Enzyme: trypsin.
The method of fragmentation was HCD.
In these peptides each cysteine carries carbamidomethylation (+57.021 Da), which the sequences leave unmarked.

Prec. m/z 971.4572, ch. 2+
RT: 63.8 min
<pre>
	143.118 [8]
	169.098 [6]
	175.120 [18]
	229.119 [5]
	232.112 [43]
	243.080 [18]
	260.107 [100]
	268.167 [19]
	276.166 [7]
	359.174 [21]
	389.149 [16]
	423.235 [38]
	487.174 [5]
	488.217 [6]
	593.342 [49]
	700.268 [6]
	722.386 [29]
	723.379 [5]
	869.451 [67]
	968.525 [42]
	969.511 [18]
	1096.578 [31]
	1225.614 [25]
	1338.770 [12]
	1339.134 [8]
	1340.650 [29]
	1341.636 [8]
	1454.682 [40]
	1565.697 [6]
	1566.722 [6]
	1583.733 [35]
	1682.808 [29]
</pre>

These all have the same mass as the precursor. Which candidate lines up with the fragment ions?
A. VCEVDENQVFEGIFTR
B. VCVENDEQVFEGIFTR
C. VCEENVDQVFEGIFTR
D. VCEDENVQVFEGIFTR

(B)
Matched fragment ions of the b and y series: 13 for A, 16 for B, 11 for C and 11 for D.

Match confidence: 99%
Peak labels: 175.120: y1, 276.166: y2, 423.235: y3, 593.342: y5, 722.386: y6, 869.451: y7, 968.525: y8, 1096.578: y9, 1225.614: y10, 1340.650: y11, 1454.682: y12, 1583.733: y13, 1682.808: y14, 260.107: b2, 359.174: b3, 488.217: b4, 1566.722: y13-NH3, 700.268: b6-NH3, 232.112: a2, 229.119: internal VE, 389.149: internal CVE, 487.174: internal NDEQ